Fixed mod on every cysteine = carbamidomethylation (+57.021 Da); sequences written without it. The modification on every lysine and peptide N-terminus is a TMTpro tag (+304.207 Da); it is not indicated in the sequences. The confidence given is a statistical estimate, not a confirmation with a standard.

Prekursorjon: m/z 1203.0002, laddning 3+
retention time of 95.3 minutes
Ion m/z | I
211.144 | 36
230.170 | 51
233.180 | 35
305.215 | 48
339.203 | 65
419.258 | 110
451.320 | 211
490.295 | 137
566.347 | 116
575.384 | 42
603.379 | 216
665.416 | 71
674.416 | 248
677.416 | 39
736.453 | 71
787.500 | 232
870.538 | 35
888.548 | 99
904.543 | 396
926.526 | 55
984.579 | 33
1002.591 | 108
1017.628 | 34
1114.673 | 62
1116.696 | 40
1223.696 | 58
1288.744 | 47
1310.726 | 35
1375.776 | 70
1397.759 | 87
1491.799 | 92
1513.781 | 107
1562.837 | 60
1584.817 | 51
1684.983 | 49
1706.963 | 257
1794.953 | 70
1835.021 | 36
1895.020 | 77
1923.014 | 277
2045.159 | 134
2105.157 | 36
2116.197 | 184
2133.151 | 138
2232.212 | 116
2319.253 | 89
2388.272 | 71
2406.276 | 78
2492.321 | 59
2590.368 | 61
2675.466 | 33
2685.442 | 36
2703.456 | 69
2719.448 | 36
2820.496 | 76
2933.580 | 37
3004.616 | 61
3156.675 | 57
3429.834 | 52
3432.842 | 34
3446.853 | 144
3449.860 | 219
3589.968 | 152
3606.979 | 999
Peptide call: no confident match
Measured neutral mass: 3605.979 Da

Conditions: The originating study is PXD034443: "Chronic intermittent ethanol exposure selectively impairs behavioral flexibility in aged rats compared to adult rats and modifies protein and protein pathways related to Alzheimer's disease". The sample was obtained from Rattus norvegicus. Recorded for this sample: material: hippocampus; time: aged (70 weeks old at start); tmt mix: ethanol gavage and water gavage rats; fraction: 8. Peptides were produced with trypsin as the protease. MS instrument: Q Exactive HF.